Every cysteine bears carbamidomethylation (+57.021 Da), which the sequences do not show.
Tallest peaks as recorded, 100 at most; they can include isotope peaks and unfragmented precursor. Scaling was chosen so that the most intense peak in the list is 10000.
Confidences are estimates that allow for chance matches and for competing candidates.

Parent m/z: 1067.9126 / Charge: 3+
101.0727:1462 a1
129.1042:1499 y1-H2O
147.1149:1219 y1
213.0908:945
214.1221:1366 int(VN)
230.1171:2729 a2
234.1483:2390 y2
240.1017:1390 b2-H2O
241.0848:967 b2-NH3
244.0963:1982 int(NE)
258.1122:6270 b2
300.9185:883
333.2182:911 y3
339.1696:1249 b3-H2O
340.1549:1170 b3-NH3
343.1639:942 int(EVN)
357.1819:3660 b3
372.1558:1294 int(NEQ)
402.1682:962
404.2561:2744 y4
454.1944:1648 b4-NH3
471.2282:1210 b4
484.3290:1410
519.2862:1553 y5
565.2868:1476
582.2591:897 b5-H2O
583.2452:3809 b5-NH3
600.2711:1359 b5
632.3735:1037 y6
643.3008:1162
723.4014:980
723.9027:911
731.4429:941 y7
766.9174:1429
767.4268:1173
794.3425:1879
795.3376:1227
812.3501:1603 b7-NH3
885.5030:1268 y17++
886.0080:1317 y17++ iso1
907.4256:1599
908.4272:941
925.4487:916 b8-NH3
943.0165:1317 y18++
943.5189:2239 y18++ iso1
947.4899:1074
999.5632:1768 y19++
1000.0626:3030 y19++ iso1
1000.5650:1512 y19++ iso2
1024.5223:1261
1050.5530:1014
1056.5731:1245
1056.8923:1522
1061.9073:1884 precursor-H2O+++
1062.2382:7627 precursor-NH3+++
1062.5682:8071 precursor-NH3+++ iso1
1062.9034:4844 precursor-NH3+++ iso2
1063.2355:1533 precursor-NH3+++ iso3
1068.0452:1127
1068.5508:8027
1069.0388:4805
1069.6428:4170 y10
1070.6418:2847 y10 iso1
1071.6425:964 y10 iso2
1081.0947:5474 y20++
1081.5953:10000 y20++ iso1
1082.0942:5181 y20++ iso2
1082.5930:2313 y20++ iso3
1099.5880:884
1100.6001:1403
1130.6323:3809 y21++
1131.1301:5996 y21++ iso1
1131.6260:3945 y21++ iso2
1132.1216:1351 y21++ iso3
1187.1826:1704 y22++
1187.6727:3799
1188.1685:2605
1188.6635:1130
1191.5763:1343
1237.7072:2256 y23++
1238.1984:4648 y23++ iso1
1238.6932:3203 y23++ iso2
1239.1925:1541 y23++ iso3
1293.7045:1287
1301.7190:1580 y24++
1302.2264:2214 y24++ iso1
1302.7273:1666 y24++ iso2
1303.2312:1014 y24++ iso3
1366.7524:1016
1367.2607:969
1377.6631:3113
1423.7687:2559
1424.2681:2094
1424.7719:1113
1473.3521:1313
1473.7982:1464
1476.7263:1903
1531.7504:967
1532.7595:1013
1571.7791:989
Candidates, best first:
* QEVNEQTLVYLDNAATSQKPQIVIDAVSK, firm
Modified residues: none; Molecular formula: C139H229N37O49; Precursor error: +18.6 ppm; Cleavages seen: 19 of 28; From protein: Cysteine desulfurase (sufS, A0A1D2JWC2); Residues: 15-43; Organism: Brochothrix thermosphacta; Neutral mass: 3200.716 Da; Order taken from the database: Q1-E2, N13-K19, P20-I22

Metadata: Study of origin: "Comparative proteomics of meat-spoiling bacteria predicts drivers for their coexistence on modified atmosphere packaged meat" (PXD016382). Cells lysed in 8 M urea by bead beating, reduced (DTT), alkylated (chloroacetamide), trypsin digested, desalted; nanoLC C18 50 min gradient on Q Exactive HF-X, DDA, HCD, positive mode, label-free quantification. Conditions of this sample: material: bacterial cells; medium: meat simulation medium; time: exponential growth phase. Protease: trypsin. Mass spectrometer Q Exactive HF-X, fragmentation HCD.